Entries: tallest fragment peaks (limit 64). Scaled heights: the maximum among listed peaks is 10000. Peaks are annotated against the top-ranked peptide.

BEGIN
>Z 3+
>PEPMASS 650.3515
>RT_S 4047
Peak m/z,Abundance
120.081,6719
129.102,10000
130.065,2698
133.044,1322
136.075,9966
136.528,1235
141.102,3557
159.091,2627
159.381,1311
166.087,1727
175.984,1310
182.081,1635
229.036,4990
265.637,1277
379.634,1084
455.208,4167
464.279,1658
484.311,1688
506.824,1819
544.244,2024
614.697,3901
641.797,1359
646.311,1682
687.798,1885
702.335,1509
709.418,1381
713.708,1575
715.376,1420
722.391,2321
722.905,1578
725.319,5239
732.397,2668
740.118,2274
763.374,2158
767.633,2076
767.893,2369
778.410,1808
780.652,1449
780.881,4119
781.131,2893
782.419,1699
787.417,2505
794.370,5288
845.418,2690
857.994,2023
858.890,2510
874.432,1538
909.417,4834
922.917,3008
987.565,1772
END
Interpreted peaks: y1 +F (166.087), y8 (909.417), y8(2+) (455.208), b4 (484.311), b8(2+) (464.279), y15-18(2+) (845.418), imm F (120.081)
Match: KIEIKLSDIPEGKNM[Oxidation]AF
Reliability: strong
Other possibilities: none
Molecular formula: C87H145N21O27S
Precursor mass error: -0.7 ppm
Share of listed intensity explained: 17%
Backbone bonds with an ion: 4 of 16
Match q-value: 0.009

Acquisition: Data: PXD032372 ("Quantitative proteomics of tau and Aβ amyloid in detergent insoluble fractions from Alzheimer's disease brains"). In terms of species, the sample is from Homo sapiens. Experimental condition: material: frontal cortex; clinical group: Alzheimer's disease. Proteins were subjected to digestion with Lys-N. The peptide ions were fragmented by HCD; the mass spectrometer was Orbitrap Eclipse.